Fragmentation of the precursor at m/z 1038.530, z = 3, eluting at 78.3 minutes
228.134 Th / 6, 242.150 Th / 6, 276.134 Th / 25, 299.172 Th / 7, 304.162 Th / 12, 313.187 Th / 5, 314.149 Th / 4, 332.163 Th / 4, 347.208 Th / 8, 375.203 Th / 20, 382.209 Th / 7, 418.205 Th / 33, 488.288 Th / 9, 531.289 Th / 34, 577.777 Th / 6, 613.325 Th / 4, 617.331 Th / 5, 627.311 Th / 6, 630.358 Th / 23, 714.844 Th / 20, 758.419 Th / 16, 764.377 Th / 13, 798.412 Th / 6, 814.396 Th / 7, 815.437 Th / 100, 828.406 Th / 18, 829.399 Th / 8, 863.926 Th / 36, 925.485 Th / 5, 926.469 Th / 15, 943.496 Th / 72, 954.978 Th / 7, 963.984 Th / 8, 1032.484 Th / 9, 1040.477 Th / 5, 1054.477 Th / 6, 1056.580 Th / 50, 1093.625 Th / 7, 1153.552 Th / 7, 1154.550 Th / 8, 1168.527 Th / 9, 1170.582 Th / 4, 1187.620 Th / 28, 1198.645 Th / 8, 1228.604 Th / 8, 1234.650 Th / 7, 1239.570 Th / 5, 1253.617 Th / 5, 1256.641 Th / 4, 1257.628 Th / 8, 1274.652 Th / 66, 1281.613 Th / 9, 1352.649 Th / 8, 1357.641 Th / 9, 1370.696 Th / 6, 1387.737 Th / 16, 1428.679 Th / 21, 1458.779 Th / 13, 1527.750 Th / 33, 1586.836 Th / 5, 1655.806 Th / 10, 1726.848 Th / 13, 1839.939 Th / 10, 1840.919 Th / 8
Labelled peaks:
y2 +ER 304.162
y3 +N 418.205
y4 +L 531.289
y5 +V 630.358
y6 +Q 758.419
y7 +G 815.437
y8 +Q 943.496
y9 +L 1056.580
y10 +M 1187.620
y11 +S 1274.652
y12 +I 1387.737
y13 +A 1458.779
y14 +Q 1586.836
b3 +GFA 276.134
b4 +V 375.203
b5 +I 488.288
b6 +E 617.331
b9 +YDH 1032.484
b11 +PV 1228.604
b12 +E 1357.641
b13 +A 1428.679
b13^2 714.844
b14 +V 1527.750
b14^2 764.377
b15 +Q 1655.806
b15^2 828.406
b16 +A 1726.848
b16^2 863.926
b17 +I 1839.939
b18^2 +S 963.984
y5-NH3 613.325
y7-NH3 798.412
y8-H2O 925.485
y8-NH3 926.469
y11-H2O 1256.641
y11-NH3 1257.628
b18-H2O^2 954.978
a4 347.208
internal VQ 228.134
internal LQ 242.150
internal AVQ 299.172
internal QAI 313.187
internal QGQ 314.149
internal ISM 332.163
Candidates, best first:
  GFAVIEYDHPVEAVQAISMLQGQVLNER (prob. 0.99)
PTMs: none; Elemental formula: C138H217N37O43S; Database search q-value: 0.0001; Protein: RRM domain-containing protein (PSYICH_LOCUS10482, A0A9P0D3M1); Organism: Psylliodes chrysocephalus; Observed mass: 3112.568 Da; Stretches of unproven order: G1-A3, Y7-H9, P10-V11, E27-R28

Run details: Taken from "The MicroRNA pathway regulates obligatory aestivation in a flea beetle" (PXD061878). Sample species: Psylliodes chrysocephalus. Sample conditions: material: whole body, adult females (pool of 4). enzyme=trypsin. MS instrument: Q Exactive | fragmentation: HCD.